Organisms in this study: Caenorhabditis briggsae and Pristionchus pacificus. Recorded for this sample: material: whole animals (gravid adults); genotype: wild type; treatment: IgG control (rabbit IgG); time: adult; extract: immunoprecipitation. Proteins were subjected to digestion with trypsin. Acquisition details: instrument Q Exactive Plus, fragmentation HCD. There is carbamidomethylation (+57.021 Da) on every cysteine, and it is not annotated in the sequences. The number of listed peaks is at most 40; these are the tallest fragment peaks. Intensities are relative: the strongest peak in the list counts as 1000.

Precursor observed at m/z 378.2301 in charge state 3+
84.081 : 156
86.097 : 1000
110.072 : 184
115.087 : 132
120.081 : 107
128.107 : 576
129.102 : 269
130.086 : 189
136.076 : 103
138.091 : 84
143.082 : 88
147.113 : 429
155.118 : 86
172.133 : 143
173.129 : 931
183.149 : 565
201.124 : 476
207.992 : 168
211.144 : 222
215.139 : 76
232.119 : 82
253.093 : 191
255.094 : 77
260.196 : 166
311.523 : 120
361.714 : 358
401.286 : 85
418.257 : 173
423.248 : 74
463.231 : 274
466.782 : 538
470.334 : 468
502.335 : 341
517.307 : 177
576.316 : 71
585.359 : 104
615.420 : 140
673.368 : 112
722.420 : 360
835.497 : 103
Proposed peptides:
* VTPIHDPLLK (firm, 99%)
Intensity explained: 76%
Bond coverage: 8 of 9
Neutral mass: 1131.668 Da
Assigned peaks: [(86.097, "imm L/I"), (173.129, "a2"), (183.149, "int. PI-CO"), (466.782, "y8++"), (201.124, "b2"), (470.334, "y4"), (147.113, "y1"), (722.420, "y6"), (361.714, "y6++"), (463.231, "int. PIHD"), (129.102, "y1-H2O"), (211.144, "int. PI"), (253.093, "int. HD"), (130.086, "y1-NH3"), (110.072, "imm H"), (517.307, "y9++"), (418.257, "y7++"), (260.196, "y2"), (84.081, "imm K-NH3"), (311.523, "y8+++"), (673.368, "int. PIHDPL"), (585.359, "y5"), (835.497, "y7")]